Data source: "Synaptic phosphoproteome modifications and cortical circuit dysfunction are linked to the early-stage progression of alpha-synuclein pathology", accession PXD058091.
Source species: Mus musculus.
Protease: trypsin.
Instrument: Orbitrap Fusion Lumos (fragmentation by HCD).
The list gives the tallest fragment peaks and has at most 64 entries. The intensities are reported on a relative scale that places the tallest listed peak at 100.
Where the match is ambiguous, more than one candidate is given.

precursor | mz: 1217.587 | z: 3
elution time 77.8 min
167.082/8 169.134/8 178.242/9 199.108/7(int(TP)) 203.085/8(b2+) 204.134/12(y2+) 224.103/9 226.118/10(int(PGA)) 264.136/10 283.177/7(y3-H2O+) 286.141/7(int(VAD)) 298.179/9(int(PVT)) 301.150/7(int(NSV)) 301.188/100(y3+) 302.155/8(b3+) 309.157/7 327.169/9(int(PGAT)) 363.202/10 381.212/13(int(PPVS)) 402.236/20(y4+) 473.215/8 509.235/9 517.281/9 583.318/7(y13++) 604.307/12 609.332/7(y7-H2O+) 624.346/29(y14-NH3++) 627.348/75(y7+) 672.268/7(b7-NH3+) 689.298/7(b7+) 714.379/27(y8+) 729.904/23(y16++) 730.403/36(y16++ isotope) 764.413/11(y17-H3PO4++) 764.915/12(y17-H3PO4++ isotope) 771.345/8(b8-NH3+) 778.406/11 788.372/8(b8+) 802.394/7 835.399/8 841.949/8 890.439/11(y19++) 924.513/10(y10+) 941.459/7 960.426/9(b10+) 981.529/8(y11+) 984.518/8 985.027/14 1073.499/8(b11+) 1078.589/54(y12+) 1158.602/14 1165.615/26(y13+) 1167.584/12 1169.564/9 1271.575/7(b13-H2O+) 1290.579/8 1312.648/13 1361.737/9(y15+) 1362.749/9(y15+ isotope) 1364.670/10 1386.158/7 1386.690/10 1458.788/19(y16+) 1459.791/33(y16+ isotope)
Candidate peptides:
1) AMVADNSVGDIESPVTPSTPGS(ph)PPVSPGPLSPGATPGK [0.80]
2) AMVADNSVGDIES(ph)PVTPSTPGSPPVSPGPLSPGATPGK [0.10]
Positional isomers that this scan does not fully resolve.
Species: Mus musculus
Measured neutral mass: 3649.739 Da